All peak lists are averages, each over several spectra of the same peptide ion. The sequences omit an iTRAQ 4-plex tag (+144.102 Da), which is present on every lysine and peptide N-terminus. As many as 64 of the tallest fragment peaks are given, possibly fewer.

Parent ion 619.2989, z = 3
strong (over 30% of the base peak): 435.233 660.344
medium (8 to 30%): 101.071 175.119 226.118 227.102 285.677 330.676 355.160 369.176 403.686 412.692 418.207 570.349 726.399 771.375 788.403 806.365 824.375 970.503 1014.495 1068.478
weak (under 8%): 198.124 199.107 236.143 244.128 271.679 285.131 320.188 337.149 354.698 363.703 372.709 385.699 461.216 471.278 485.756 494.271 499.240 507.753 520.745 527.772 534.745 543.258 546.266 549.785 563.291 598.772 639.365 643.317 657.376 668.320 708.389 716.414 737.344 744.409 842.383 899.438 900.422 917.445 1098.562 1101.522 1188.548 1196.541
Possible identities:
1. RTS(ph)VSSPEQPQPYR, probability 70%
2. RT(ph)SVSSPEQPQPYR, probability 30%
Too few site-determining ions to place the modification firmly.
Protein match: DENN domain-containing protein 1A (Dennd1a, Q8K382)
Assignments (top candidate): immonium Q = 101.071 | y1 = 175.119 | int. QP-CO = 198.124 | int. PE-CO = 199.107 | int. QP = 226.118 | int. PE = 227.102 | b3-H3PO4++ = 236.143 | b3++ = 285.131 | b4-H3PO4++ = 285.677 | y5++ = 330.676 | int. PEQ-H2O = 337.149 | int. PEQ = 355.160 | b5-H2O++ = 369.176 | b6-H3PO4++ = 372.709 | b6-H2O++ = 412.692 | y3-NH3 = 418.207 | y3 = 435.233 | b7-H2O++ = 461.216 | b3-H3PO4 = 471.278 | b8-H3PO4++ = 485.756 | y8-NH3++ = 499.240 | y8++ = 507.753 | b8++ = 534.745 | y4-NH3 = 546.266 | b9-H3PO4++ = 549.785 | y4 = 563.291 | b4-H3PO4 = 570.349 | b9++ = 598.772 | y5-NH3 = 643.317 | b5-H3PO4 = 657.376 | y5 = 660.344 | b4 = 668.320 | b5-H2O = 737.344 | b6-H3PO4 = 744.409 | y6-NH3 = 771.375 | y6 = 788.403 | b6-H2O = 824.375 | b6 = 842.383 | y7-H2O = 899.438 | y7-NH3 = 900.422 | y7 = 917.445 | b8-H3PO4 = 970.503 | y8 = 1014.495 | b8 = 1068.478 | b9-H3PO4 = 1098.562 | y9 = 1101.522 | b9 = 1196.541

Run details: The sample under study is from Mus musculus. Fragmentation by HCD.